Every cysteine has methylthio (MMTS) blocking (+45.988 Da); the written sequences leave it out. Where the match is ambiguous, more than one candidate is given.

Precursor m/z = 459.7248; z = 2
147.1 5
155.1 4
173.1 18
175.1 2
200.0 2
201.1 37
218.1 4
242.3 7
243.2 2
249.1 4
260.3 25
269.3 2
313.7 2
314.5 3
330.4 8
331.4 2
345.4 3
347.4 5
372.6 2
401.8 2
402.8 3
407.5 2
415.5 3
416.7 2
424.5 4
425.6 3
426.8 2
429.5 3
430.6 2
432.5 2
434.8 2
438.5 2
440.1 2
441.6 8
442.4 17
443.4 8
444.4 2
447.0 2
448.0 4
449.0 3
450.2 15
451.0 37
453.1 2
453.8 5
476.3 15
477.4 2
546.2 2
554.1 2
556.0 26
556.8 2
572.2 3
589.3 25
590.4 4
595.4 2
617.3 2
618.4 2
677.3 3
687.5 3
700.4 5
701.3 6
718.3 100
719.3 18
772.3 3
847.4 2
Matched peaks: 718.3: y6; 451.0: prec-H2O²⁺; 201.1: b2; 589.3: y5; 719.3: y6 isotope; 173.1: a2; 476.3: y4; 147.1: y1; 700.4: y6-H2O; 218.1: y2; 590.4: y5 isotope; 772.3: b7; 572.2: b5; 477.4: y4 isotope; 847.4: y7
Shortlist:
1) AEELEEAK - 99%
Elemental formula: C38H63N9O17; Calculated mass: 917.4342 Da; Matched intensity: 56%; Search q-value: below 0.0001; Stretches of unproven order: none

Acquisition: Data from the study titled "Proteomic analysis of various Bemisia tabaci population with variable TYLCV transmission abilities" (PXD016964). The sample was obtained from Bemisia tabaci. Recorded for this sample: material: whole adult insects; medium: cotton seedlings. Cleavage enzyme: trypsin. Instrument of acquisition: LTQ Orbitrap Velos. MS2 resolution: low (0.5 m/z tolerance).